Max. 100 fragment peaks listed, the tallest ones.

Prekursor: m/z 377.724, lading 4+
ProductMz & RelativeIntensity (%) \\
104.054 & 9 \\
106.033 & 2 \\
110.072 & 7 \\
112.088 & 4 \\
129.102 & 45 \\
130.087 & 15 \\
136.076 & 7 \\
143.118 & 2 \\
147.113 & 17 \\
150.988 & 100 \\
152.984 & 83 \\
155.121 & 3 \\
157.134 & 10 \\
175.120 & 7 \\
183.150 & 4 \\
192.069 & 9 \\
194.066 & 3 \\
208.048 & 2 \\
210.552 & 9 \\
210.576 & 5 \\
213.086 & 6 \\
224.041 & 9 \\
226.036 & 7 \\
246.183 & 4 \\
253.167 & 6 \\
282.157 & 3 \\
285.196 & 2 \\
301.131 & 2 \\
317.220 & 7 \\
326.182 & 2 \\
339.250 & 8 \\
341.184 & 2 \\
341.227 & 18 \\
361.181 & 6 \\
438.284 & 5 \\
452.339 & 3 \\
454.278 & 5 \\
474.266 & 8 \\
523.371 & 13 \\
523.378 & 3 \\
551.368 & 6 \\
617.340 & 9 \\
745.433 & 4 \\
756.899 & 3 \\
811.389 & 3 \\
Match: ALRPLPDKYHGLK, probability 99%
Mods: none | Elemental formula: C70H114N20O17 | Calculated monoisotopic mass: 1506.8671 Da | Intensity explained: 36% | Backbone bonds with an ion: 8 of 12 | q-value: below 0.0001 | Measured neutral mass: 1506.867 Da | Order not fixed by the main ion series: A1-R3, P6-D7, G11-L12
Marked peaks:
110.072: imm H
112.088: imm R-NH3
129.102: y1-H2O
130.087: y1-NH3
136.076: imm Y
147.113: y1
157.134: a2
317.220: y3
341.184: internal-PDK
341.227: b3
438.284: b4
454.278: y4
523.371: a5
551.368: b5
617.340: y5
745.433: y6

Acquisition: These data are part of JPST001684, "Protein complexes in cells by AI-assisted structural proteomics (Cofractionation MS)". Species sampled: Bacillus subtilis subsp. subtilis str. 168. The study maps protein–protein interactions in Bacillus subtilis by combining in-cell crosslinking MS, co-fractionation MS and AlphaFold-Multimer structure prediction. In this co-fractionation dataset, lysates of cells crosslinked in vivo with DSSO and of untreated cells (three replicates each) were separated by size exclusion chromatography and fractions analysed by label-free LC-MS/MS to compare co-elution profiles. The sample: strain: 168. Peptides were generated by digestion with trypsin. The instrument used was Q Exactive.